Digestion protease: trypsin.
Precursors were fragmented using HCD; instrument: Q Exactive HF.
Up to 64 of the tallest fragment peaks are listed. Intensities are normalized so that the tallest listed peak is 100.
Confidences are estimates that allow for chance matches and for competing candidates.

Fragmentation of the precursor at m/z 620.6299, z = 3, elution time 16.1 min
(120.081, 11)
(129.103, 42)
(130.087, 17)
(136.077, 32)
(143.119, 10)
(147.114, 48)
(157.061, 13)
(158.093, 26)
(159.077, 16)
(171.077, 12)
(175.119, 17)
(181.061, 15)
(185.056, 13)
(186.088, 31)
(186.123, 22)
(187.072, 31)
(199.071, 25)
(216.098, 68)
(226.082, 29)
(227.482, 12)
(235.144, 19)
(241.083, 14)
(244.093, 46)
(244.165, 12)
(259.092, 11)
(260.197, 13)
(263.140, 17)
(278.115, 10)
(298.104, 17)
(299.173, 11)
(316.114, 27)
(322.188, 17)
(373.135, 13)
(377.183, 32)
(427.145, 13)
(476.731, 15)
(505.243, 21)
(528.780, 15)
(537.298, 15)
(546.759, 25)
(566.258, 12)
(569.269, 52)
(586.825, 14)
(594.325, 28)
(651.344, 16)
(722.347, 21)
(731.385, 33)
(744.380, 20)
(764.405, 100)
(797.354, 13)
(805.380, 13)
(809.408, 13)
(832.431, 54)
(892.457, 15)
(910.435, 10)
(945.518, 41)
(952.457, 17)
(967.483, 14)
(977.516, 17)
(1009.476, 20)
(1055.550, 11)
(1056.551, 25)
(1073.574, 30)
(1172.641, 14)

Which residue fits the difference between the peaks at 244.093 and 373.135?
The spacing comes out at 129.042. That corresponds to glutamate (E), residue mass 129.043.

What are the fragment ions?
y1: 147.114
y2: 260.197
y4: 537.298
y5: 594.325
y6: 731.385
y7: 832.431
y8: 945.518
y9: 1073.574
y10: 1172.641
y10 2+: 586.825
y11 2+: 651.344
y13 2+: 744.380
b2: 244.093
b3: 373.135
y1-H2O: 129.103
y1-NH3: 130.087
y9-NH3: 1056.551
y9-NH3 2+: 528.780
b2-H2O: 226.082
a2: 216.098
int. EEG-H2O: 298.104
int. EEG: 316.114
immonium Y: 136.077

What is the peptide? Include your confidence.
* NEEGEEVQLTHGNYIK 99%

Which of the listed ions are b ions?
b2 and b3.

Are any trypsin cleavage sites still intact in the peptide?
Missed cleavages: none.

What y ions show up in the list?
y1, y2, y4, y5, y6, y7, y8, y9, y10, y11 and y13.

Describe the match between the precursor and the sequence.
Calculated m/z: 620.6305; error: -1.0 ppm.